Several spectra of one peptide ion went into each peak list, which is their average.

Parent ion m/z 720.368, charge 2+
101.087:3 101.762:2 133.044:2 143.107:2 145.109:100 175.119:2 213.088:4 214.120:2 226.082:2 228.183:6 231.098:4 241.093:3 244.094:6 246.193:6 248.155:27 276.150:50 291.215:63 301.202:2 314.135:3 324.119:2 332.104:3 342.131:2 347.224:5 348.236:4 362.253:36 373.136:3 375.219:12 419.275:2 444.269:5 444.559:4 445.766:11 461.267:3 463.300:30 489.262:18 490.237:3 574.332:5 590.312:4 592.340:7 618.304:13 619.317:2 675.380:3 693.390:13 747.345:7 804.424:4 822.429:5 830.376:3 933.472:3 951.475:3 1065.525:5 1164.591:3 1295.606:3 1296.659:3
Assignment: (+144.10)-MVNEETETAK(+144.10)
Confidence in the match: firm, 99%
Alternatives: -
Chemical formula: C54[13C]6H102N14[15N]2O22S | Monoisotopic mass: 1438.7217 Da | Explained intensity: 86% | Backbone bonds with an ion: 9 of 9 | Source protein: Magnesium-chelatase subunit ChlD, chloroplastic (CHLD, Q9SJE1) | Protein positions: 315-324 | Residues whose order the peaks leave open: none
Fragment matches:
- intact tag, 145.11
- internal ET-H2O, 213.09
- internal VN, 214.12
- internal NE-H2O, 226.08
- internal ET, 231.10
- internal NE, 244.09
- a1, 248.16
- b1, 276.15
- y1, 291.22
- a2, 347.22
- y2, 362.25
- internal NEE, 373.14
- b2, 375.22
- a3, 461.27
- y3, 463.30
- b3, 489.26
- y4-H2O, 574.33
- a4, 590.31
- y4, 592.34
- b4, 618.30
- b4 isotope, 619.32
- y5-H2O, 675.38
- y5, 693.39
- b5, 747.35
- y6-H2O, 804.42
- y6, 822.43
- b6-H2O, 830.38
- y7-H2O, 933.47
- y7, 951.48
- y8, 1065.53
- y9, 1164.59

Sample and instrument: Taxon: Arabidopsis thaliana. Tandem mass spectra were obtained by HCD.